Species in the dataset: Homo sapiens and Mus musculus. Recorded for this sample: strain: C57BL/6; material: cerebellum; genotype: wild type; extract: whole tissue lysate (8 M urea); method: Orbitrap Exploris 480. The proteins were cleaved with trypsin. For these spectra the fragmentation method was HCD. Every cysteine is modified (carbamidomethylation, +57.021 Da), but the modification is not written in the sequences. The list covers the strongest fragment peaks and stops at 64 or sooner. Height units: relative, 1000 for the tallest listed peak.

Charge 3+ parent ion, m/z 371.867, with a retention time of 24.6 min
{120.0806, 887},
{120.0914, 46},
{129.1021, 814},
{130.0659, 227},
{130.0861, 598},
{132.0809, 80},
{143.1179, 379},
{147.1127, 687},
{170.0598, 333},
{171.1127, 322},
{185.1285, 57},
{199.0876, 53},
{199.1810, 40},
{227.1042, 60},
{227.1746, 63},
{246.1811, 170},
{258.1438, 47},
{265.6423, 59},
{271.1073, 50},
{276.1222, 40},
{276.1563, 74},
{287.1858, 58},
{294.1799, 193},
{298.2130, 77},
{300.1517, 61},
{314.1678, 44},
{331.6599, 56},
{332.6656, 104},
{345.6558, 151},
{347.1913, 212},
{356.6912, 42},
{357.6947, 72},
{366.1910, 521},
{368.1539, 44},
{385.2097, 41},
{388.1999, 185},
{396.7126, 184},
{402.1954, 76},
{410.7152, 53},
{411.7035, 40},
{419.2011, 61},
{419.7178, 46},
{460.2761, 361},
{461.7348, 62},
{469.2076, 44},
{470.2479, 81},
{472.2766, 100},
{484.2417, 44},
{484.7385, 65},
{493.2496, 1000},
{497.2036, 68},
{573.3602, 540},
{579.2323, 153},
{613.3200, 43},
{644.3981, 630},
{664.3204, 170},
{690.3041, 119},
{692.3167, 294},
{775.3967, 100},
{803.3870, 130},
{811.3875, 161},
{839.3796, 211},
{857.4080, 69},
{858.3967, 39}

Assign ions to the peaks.
147.1127 [y1], 294.1799 [y2], 419.7178 [y6++], 493.2496 [y7++], 410.7152 [b6++], 484.2417 [b7++], 129.1021 [y1-H2O], 130.0861 [y1-NH3], 664.3204 [y5-H2O], 332.6656 [y5-H2O++], 484.7385 [y7-NH3++], 265.6423 [b4-NH3++], 690.3041 [b5-NH3], 345.6558 [b5-NH3++], 803.3870 [b6-NH3], 402.1954 [b6-NH3++], 366.1910 [prec-NH3+++], 419.2011 [internal FRD], 579.2323 [internal FRDC], 120.0806 [imm F]

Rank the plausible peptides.
KFRDCLFK
Estimated confidence: probable, 95%

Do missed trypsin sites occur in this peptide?
Total missed: 2 (after K1 and R3).

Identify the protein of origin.
Inositol 1,4,5-trisphosphate-gated calcium channel ITPR1 (ITPR1, Q14643, Homo sapiens), residues 52 to 59 (not unique: other genes encoding it, 5).

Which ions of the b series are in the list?
b6 and b7.